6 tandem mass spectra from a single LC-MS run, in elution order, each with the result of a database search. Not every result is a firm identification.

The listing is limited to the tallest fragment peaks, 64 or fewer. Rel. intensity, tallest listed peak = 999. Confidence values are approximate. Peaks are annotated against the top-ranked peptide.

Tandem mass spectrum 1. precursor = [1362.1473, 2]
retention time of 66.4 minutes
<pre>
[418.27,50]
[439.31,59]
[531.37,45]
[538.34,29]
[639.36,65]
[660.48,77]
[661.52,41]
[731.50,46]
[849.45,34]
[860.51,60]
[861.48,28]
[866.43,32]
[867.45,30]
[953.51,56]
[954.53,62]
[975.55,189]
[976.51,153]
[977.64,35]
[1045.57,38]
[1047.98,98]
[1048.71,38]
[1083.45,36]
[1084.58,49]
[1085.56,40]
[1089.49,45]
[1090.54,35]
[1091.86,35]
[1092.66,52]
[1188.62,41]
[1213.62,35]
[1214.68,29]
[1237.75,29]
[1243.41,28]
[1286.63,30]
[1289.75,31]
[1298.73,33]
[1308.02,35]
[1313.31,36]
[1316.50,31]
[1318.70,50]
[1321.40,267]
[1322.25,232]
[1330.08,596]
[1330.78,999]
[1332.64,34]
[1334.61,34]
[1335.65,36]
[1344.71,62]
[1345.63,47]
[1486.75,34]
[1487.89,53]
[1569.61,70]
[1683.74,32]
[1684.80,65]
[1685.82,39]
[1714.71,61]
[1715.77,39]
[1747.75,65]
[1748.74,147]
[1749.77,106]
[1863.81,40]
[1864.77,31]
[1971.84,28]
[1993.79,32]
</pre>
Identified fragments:
  439.31 y3
  538.34 y4
  639.36 y5
  866.43 y7
  953.51 y8
  1084.58 y9
  1486.75 y12
  1747.75 y14
  418.27 b1
  531.37 b2
  660.48 b3
  731.50 b4
  860.51 b5
  975.55 b6
  1089.49 b7
  849.45 y7-NH3
  1332.64 b9-H2O
  661.52 b3 iso1
  861.48 b5 iso1
  1085.56 y9 iso1
  1090.54 b7 iso1
First choice: [TMTpro]-LIEAEDNM[Oxidation]NC[Carbamidomethyl]QMSNITVTYR via the M+1 peak 0.60; else [TMTpro]-LIEAEDNMNC[Carbamidomethyl]QM[Oxidation]SNITVTYR via the M+1 peak 0.15; else [TMTpro]-LIEAEDN[Deamidated]M[Oxidation]NC[Carbamidomethyl]QMSNITVTYR 0.05; else [TMTpro]-LIEAEDNM[Oxidation]NC[Carbamidomethyl]QMSN[Deamidated]ITVTYR 0.05
Protein match: Small nuclear ribonucleoprotein Sm D3 (SNRPD3, P62318)

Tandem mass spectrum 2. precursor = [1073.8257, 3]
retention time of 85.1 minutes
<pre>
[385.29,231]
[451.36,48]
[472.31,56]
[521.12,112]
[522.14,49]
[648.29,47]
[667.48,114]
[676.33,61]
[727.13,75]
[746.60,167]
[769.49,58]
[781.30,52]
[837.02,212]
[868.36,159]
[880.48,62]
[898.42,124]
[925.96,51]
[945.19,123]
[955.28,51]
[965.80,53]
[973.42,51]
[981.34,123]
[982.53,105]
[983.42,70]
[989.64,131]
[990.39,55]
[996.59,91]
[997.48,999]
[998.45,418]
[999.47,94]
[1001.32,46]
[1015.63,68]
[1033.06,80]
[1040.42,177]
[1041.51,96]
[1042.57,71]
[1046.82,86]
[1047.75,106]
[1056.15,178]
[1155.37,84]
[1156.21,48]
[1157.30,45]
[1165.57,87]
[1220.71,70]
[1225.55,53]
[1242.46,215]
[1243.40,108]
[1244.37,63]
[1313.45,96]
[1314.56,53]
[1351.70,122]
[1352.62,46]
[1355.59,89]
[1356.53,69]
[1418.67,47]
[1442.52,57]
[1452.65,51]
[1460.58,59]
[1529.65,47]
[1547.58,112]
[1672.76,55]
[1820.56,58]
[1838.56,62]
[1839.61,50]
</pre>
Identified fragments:
  385.29 y3
  472.31 y4
  781.30 y7
  868.36 y8
  1040.42 y10
  1155.37 y11
  1242.46 y12
  1313.45 y13
  1460.58 y14
  1547.58 y15
  769.49 b4
  898.42 b5
  997.48 b6
  1165.57 b8
  1351.70 b10
  676.33 b10++
  1452.65 b11
  1672.76 b13
  837.02 b13++
  989.64 b16++
  1033.06 b17++
  1442.52 y14-H2O
  1529.65 y15-H2O
  925.96 y18-H2O++
  945.19 b15-H2O++
  998.45 b6 iso1
  1041.51 y10 iso1
  1156.21 y11 iso1
  1243.40 y12 iso1
  1314.56 y13 iso1
  1352.62 b10 iso1
First choice: [TMTpro]-YSDVEVPASVTGYSFASDGDSGTC[Trioxidation]SPLR 0.85
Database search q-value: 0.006 | Protein match: Alpha-adducin (ADD1, P35611)

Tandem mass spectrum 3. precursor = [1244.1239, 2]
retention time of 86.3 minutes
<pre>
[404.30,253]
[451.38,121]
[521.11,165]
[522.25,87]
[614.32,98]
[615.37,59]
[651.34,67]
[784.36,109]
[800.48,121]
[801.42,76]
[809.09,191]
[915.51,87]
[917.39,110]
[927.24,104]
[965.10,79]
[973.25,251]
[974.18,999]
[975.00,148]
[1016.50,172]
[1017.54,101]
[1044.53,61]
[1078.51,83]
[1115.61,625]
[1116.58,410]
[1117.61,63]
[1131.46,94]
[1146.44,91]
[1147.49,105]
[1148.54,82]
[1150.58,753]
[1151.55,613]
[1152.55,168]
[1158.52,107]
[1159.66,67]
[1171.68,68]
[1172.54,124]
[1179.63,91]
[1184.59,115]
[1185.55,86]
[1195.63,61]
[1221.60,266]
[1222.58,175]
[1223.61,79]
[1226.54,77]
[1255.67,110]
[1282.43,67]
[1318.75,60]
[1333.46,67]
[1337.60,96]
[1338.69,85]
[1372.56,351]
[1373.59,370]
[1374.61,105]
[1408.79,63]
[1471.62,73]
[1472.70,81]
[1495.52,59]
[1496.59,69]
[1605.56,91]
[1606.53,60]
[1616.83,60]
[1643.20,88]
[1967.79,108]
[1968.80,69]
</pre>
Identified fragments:
  784.36 y6
  1150.58 y10
  1221.60 y11
  1372.56 y12
  1471.62 y13
  404.30 b1
  917.39 b6
  1016.50 b7
  1115.61 b8
  1337.60 b10
  1017.54 b7 iso1
  1116.58 b8 iso1
  1151.55 y10 iso1
  1222.58 y11 iso1
  1338.69 b10 iso1
  1373.59 y12 iso1
  1472.70 y13 iso1
First choice: [TMTpro]-VPADTEVVC[Trioxidation]APPTAYIDFAR 0.40

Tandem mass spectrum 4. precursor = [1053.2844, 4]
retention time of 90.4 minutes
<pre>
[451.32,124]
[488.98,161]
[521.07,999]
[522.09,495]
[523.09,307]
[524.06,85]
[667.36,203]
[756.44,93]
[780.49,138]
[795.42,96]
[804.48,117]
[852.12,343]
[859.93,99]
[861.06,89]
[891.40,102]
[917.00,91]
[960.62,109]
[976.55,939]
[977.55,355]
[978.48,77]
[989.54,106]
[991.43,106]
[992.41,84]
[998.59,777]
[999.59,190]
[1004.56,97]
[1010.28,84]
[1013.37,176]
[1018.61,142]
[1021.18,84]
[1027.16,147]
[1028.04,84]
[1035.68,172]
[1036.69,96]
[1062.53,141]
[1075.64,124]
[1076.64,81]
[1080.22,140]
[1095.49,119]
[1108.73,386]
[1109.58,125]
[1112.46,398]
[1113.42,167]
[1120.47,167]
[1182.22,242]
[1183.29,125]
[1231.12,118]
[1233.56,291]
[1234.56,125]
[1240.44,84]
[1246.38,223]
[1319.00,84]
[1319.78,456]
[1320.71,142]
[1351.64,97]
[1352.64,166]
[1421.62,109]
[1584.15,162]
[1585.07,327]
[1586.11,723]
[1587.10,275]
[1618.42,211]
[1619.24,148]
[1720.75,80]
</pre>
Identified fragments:
  451.32 y1
  667.36 y3
  780.49 y4
  976.55 y6
  488.98 y6++
  1075.64 y7
  1352.64 y23++
  991.43 b7
  1120.47 b8
  1233.56 b9
  1720.75 b14
  998.59 b16++
  1027.16 b17++
  1062.53 b18++
  977.55 y6 iso1
  992.41 b7 iso1
  1076.64 y7 iso1
  1234.56 b9 iso1
First choice: [TMTpro]-N[Deamidated]GQESGLEIGTDTIQFGAPASNGNENEVVPVLSEK[TMTpro] 0.80

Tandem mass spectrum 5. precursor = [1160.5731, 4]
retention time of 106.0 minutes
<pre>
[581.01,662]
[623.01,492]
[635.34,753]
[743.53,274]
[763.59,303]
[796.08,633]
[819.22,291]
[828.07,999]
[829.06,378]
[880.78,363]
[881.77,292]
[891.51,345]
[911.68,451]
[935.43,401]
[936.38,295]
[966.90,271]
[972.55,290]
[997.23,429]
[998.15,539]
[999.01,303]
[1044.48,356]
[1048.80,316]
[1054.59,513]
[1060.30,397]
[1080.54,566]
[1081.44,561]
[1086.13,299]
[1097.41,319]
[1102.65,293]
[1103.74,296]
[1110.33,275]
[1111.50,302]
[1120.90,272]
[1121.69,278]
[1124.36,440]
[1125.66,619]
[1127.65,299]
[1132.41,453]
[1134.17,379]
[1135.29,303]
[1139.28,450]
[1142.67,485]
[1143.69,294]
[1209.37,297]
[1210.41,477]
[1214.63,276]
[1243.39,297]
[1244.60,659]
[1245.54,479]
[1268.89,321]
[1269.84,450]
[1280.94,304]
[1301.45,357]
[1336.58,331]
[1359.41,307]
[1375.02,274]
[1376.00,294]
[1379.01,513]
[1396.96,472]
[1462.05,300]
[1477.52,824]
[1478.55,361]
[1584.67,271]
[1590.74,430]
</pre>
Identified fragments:
  635.34 y6
  1477.52 y14
  1590.74 y15
  743.53 b4
  1044.48 b7
  1244.60 b9
  1210.41 b20++
  1245.54 b9 iso1
  1478.55 y14 iso1
First choice: [TMTpro]-VLLLDGEVTPYAN[Deamidated]TNNNAVDC[Carbamidomethyl]NQVQLPQSDSSLQSLETSV via the M+1 peak 0.20; else [TMTpro]-VLLLDGEVTPYANTNNNAVDC[Carbamidomethyl]NQVQ[Deamidated]LPQSDSSLQSLETSV via the M+1 peak 0.10

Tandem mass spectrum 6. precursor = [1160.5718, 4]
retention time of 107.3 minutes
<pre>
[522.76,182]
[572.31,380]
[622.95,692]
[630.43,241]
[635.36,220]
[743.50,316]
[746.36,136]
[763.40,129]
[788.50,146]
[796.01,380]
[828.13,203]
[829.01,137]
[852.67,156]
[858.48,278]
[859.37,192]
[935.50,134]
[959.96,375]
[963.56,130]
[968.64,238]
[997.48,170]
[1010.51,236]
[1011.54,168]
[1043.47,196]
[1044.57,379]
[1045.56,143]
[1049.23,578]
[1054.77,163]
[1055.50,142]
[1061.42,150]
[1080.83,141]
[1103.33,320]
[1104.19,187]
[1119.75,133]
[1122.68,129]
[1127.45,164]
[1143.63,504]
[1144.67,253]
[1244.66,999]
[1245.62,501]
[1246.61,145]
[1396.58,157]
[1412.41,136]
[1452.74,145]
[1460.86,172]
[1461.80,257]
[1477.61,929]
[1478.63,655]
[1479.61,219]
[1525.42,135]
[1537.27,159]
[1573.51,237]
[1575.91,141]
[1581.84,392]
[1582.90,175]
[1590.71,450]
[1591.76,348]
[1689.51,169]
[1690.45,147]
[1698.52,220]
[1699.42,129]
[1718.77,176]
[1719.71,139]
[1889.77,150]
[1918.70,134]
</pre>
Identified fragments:
  635.36 y6
  763.40 y7
  963.56 y9
  1477.61 y14
  1590.71 y15
  1718.77 y16
  630.43 b3
  743.50 b4
  858.48 b5
  1044.57 b7
  522.76 b7++
  1143.63 b8
  572.31 b8++
  1244.66 b9
  622.95 b9++
  1575.91 b12
  788.50 b12++
  1010.51 b16++
  1525.42 b25++
  1581.84 b26++
  746.36 y7-NH3
  1045.56 b7 iso1
  1144.67 b8 iso1
  1245.62 b9 iso1
  1478.63 y14 iso1
  1591.76 y15 iso1
  1719.71 y16 iso1
First choice: [TMTpro]-VLLLDGEVTPYANTNN[Deamidated]NAVDC[Carbamidomethyl]N[Deamidated]QVQLPQSDSSLQSLETSV 0.10; else [TMTpro]-VLLLDGEVTPYANTN[Deamidated]NNAVDC[Carbamidomethyl]N[Deamidated]QVQLPQSDSSLQSLETSV 0.10; else [TMTpro]-VLLLDGEVTPYANTNN[Deamidated]N[Deamidated]AVDC[Carbamidomethyl]NQVQLPQSDSSLQSLETSV 0.10; else [TMTpro]-VLLLDGEVTPYAN[Deamidated]TNNNAVDC[Carbamidomethyl]N[Deamidated]QVQLPQSDSSLQSLETSV 0.10
Too few site-determining ions to place the modification firmly.

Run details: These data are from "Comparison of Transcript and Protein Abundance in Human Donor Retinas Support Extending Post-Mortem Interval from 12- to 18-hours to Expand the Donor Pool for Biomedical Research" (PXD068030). Biological source: Homo sapiens. Conditions of this sample: material: retina (macular punch inferior to fovea); mixed in multiplex: post-mortem interval 12 h and 18 h, 7 donors; fraction: high pH fraction 21% acetonitrile. For digestion, trypsin was used. Setup: Orbitrap Eclipse, CID. The fragment scans are low resolution (about ±0.5 m/z).